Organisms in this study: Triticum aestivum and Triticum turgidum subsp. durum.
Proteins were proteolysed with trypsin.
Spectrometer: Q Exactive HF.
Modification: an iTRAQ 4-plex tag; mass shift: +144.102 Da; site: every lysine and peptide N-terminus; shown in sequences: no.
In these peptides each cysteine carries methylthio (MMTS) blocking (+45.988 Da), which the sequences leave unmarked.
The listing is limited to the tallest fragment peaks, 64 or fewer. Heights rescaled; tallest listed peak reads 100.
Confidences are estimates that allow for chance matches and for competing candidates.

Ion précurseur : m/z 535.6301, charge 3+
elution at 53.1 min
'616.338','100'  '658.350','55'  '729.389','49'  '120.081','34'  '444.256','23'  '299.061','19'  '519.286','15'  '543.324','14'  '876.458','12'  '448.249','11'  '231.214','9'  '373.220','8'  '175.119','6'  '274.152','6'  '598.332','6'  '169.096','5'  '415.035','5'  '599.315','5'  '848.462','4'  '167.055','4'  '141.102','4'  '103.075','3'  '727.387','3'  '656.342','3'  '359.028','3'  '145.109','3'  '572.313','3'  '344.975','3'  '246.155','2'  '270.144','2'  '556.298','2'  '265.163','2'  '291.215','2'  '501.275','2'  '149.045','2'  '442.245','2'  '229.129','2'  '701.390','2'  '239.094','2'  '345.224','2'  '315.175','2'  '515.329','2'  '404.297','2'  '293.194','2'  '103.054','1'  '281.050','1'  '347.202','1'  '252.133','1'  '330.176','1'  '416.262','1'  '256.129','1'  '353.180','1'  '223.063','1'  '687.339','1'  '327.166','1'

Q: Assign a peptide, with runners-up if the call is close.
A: EVAVDAFLPATTAR (0.99)

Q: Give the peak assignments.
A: y(1) 175.119 | y(2) 246.155 | y(3) 347.202 | y(4) 448.249 | y(5) 519.286 | y(6) 616.338 | b(1) 274.152 | b(2) 373.220 | b(3) 444.256 | b(4) 543.324 | b(5) 658.350 | b(6) 729.389 | b(7) 876.458 | y(2)-NH3 229.129 | y(3)-NH3 330.176 | y(5)-H2O 501.275 | y(6)-H2O 598.332 | y(6)-NH3 599.315 | y(11)-H2O²⁺ 572.313 | a(2) 345.224 | a(3) 416.262 | a(4) 515.329 | a(6) 701.390 | a(7) 848.462 | internal-PA-CO 141.102 | internal-PA 169.096 | internal-PAT-H2O 252.133 | internal-PAT 270.144 | immonium F 120.081 | tag ion 145.109

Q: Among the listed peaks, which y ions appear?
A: y1, y2, y3, y4, y5 and y6.

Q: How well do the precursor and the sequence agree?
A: m/z calculated: 535.6303. Resulting error: -0.4 ppm.